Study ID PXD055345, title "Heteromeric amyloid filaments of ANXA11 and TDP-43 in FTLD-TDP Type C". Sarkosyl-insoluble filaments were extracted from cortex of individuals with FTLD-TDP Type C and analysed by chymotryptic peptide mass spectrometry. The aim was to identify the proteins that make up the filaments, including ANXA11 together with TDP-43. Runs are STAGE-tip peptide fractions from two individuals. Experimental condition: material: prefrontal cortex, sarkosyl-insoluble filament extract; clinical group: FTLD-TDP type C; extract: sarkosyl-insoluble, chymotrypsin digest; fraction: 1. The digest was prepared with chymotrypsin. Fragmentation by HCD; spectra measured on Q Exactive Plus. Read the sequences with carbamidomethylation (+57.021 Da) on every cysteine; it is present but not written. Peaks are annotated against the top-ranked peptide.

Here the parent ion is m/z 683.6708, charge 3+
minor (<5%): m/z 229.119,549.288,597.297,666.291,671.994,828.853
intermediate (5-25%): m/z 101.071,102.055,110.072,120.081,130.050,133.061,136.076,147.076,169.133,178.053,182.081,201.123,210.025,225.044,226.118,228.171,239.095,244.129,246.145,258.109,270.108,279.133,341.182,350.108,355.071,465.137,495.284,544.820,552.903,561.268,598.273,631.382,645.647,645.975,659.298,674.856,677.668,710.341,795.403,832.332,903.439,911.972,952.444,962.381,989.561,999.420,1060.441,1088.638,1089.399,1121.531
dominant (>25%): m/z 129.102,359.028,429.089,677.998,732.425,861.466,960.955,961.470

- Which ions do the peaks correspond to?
  631.382 y5
732.425 y6 +T
861.466 y7 +E
989.561 y8 +K
495.284 y8(2+)
1088.638 y9 +V
544.820 y9(2+)
795.403 y13(2+)
903.439 y15(2+) +SE
960.955 y16(2+) +D
244.129 b2 +KD
832.332 b7
1060.441 b9 +EV
659.298 b11(2+) +KE
952.444 y16-17(2+)
226.118 b2-18
677.668 p-18(3+)
677.998 p-17(3+)
102.055 imm. E

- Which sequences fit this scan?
  KDSEENEEVKETTLREL
Confidence: secure
Alternatives: none close

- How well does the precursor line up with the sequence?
  Since the calculated m/z is 683.6709, the error works out to -0.2 ppm.

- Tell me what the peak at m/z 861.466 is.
  You are looking at y7 at m/z 861.466, which corresponds to the last 7 residues (ETTLREL), charge 1+.